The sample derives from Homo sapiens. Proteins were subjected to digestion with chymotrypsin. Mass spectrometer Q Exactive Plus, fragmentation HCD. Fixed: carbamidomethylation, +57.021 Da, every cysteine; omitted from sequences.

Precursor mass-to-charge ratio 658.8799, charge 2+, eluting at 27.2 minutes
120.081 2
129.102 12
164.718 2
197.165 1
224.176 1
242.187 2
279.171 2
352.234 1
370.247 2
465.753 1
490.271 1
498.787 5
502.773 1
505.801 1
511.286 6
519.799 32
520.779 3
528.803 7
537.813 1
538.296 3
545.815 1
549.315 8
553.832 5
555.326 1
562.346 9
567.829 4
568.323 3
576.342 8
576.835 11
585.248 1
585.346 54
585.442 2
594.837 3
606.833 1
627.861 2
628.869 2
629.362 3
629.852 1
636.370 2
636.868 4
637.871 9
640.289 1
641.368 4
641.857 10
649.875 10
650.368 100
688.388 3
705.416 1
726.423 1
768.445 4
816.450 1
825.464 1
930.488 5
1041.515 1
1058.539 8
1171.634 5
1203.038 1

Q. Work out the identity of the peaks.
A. 120.081 = immonium F; 224.176 = b2-H2O; 242.187 = b2; 279.171 = y2; 352.234 = b3-H2O; 370.247 = b3; 465.753 = y8-NH3 2+; 511.286 = b9-NH3 2+; 519.799 = b9 2+; 538.296 = y9 2+; 549.315 = y5; 567.829 = b10-NH3 2+; 576.342 = b10 2+; 594.837 = y10 2+; 649.875 = precursor-H2O 2+; 650.368 = precursor-NH3 2+; 688.388 = y6-NH3; 705.416 = y6; 768.445 = b6; 816.450 = y7-NH3; 825.464 = b7; 930.488 = y8-NH3; 1058.539 = y9-NH3; 1171.634 = y10-NH3

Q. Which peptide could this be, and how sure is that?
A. KLQNQRGGRIF
Probability correct: 99%
Next best: nothing close

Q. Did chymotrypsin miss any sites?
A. 1: after L2.

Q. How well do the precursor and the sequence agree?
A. Since the calculated m/z is 658.8809, the error works out to -1.6 ppm.

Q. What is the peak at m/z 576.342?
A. Ion: b10 2+. m/z: 576.342. Corresponds to the first 10 residues (KLQNQRGGRI), charge 2+.

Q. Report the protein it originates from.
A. Ferritin heavy chain (FTH1, P02794), residues 72 to 82.